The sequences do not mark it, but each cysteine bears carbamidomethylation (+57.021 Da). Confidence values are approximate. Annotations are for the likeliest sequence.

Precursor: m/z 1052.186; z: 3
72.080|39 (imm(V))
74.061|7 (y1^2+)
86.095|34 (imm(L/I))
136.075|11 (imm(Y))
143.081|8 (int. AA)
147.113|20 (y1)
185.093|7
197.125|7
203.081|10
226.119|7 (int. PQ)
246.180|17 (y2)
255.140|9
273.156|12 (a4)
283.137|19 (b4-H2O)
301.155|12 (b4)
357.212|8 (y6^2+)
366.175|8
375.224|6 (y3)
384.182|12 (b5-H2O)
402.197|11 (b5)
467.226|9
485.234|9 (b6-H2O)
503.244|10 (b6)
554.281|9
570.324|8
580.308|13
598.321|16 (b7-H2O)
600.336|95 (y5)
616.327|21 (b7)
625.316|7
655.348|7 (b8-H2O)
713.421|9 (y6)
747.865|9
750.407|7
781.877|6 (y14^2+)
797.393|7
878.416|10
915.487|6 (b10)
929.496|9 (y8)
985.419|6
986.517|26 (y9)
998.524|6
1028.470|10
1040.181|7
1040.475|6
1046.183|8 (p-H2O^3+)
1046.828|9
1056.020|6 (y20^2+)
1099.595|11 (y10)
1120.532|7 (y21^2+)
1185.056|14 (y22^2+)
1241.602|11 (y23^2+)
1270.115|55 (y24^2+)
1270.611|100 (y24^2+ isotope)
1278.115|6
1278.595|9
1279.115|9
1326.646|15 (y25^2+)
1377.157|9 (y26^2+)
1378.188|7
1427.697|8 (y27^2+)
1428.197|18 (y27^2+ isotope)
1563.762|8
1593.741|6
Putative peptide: GGSVTTLGLEEDGIAAVYGNELGSEIPQEVK with a sodium ion in place of a proton (+21.982 Da); the site is not settled
Confidence in the match: 90%
Protein's organism: Haloferax mediterranei
Measured neutral mass: 3153.536 Da

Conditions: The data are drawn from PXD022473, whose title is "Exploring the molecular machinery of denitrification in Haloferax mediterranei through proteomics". The specimen is from Haloferax mediterranei ATCC 33500. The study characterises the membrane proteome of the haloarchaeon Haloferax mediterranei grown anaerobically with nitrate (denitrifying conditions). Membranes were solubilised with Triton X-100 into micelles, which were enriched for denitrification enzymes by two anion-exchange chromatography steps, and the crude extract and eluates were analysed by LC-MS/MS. Sample details: strain: R-4 (ATCC 33500); material: membrane fraction (detergent micelles); genotype: wild type; treatment: anaerobic with 50 mM nitrate (denitrifying); time: 6 days anaerobic incubation; medium: 20% salt water with 0.5% yeast extract; extract: Triton X-100 solubilised membrane proteins; method: reversed-phase peptide LC, positive ESI QTOF, Auto MS/MS. The proteins were cleaved with trypsin. Tandem mass spectra were obtained by CID.